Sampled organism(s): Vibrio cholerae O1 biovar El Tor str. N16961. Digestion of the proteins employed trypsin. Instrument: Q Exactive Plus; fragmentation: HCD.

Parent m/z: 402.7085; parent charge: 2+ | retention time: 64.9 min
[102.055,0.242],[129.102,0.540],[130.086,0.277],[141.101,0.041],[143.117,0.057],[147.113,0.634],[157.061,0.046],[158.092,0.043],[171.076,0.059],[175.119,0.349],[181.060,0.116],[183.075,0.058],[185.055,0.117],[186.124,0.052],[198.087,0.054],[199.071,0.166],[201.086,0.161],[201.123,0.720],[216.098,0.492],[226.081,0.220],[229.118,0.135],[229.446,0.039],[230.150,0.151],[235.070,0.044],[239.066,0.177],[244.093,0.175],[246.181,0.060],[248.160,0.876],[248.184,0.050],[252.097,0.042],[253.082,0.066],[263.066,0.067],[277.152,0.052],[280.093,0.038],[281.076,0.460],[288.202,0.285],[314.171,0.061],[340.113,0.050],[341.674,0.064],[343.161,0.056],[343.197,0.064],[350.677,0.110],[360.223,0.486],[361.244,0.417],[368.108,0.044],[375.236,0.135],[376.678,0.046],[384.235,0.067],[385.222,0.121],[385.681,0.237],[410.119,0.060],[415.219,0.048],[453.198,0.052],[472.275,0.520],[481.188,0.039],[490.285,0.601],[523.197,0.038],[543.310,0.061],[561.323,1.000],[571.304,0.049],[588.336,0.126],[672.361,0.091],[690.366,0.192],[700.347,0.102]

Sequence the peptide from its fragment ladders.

Precursor m/z 402.7085 at 2+ works out to 803.402 Da neutral mass.

Start at 19.018 (water plus a proton) and follow the y series from the C-terminus:
y1 147.113: +128.095 = K
y2 248.160: +101.047 = T
y3 361.244: +113.084 = L/I
y4 490.285: +129.041 = E
y5 561.323: +71.038 = A
y6 690.366: +129.043 = E
Mass difference, last y ion to MH+: 114.04 = N

The assignment is NEAELTK, and calculation gives its mass as 803.402 Da. The masses do not tell L from I, so that choice is not read from the ladders.

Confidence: confident
Fragment matches: [(147.113, "y1"), (248.160, "y2"), (361.244, "y3"), (490.285, "y4"), (561.323, "y5"), (690.366, "y6"), (244.093, "b2"), (129.102, "y1-H2O"), (130.086, "y1-NH3"), (230.150, "y2-H2O"), (472.275, "y4-H2O"), (543.310, "y5-H2O"), (672.361, "y6-H2O"), (226.081, "b2-H2O"), (216.098, "a2"), (183.075, "EA-H2O internal"), (201.086, "EA internal"), (314.171, "AEL internal"), (415.219, "AELT internal"), (102.055, "imm. E")]